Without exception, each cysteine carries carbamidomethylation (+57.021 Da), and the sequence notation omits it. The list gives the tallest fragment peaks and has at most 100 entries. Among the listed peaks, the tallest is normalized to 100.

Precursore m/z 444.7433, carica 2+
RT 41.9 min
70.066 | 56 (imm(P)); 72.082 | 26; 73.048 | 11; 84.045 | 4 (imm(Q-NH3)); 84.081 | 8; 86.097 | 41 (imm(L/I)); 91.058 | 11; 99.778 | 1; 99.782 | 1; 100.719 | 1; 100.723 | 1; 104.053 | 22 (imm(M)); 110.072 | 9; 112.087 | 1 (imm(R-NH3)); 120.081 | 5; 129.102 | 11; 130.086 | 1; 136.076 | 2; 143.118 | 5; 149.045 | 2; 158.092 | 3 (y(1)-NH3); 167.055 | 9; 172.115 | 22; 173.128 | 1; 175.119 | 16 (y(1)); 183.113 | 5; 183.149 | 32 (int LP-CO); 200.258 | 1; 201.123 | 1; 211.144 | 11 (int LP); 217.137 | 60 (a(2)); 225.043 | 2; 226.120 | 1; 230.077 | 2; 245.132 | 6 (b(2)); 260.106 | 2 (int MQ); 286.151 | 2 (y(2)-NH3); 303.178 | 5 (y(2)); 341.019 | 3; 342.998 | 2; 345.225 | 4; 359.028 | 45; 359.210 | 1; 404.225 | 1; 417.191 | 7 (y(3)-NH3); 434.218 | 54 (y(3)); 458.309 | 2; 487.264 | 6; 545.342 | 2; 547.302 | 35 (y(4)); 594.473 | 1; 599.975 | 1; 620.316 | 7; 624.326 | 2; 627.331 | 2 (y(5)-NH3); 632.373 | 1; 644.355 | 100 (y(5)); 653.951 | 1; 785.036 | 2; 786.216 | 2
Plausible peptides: {"MLPIMQR": 0.99}
Elemental formula: C38H69N11O9S2 | Precursor error: -0.1 ppm | Backbone bonds with an ion: 5 of 6 | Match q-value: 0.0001 | Protein's organism: Schistosoma mansoni | Neutral mass: 887.472 Da | Residues whose order the peaks leave open: M1-L2

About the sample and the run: The origin of the sample is Schistosoma mansoni. Sample conditions: material: esophageal fragment; time: adult, 45 days after mouse infection. Digested with trypsin.